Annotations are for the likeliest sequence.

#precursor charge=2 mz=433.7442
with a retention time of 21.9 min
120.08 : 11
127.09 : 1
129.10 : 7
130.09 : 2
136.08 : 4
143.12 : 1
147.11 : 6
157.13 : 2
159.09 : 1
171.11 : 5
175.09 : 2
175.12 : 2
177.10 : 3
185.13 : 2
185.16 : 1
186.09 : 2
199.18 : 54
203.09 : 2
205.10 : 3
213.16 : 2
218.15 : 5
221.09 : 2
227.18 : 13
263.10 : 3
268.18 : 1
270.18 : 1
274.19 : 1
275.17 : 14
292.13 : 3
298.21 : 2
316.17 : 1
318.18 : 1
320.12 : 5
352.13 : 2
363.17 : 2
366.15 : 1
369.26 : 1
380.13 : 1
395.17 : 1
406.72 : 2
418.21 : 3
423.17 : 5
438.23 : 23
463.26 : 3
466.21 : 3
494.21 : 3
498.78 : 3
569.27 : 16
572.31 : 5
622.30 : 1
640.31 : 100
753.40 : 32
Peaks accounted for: 640.31 [y6+] | 199.18 [a2+] | 753.40 [y7+] | 438.23 [y4+] | 569.27 [y5+] | 275.17 [y3+] | 227.18 [b2+] | 129.10 [y1-H2O+] | 147.11 [y1+] | 423.17 [int(AMYG)] | 218.15 [y2+] | 136.08 [immonium Y] | 292.13 [int(YGA)] | 298.21 [b3+] | 130.09 [y1-NH3+] | 203.09 [int(AM)] | 175.09 [int(AM-CO)] | 352.13 [int(MYG)] | 221.09 [int(YG)] | 157.13 [int(LA-CO)] | 185.13 [int(LA)] | 366.15 [int(AMY)] | 316.17 [int(LAM)]
What it could be:
1. LLAMYGAK - 99%
Mods: none; Molecular formula: C40H67N9O10S; Precursor mass error: +0.8 ppm; Backbone bonds with an ion: 7 of 7; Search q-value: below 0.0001; From protein: ATP-dependent Clp protease ATP-binding subunit ClpX (clpX, B2UQZ1); Location: 381-388; Species: Akkermansia muciniphila; Measured neutral mass: 865.474 Da; Stretches of unproven order: none

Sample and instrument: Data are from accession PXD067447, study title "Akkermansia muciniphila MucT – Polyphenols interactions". Biological source: Akkermansia muciniphila ATCC BAA-835. Experimental condition: strain: MucT (ATCC BAA-835); material: cells; medium: basal medium; treatment: vehicle control; time: 21 h. Proteins were proteolysed with trypsin. Fragment spectra were generated by HCD and measured on Orbitrap Exploris 480.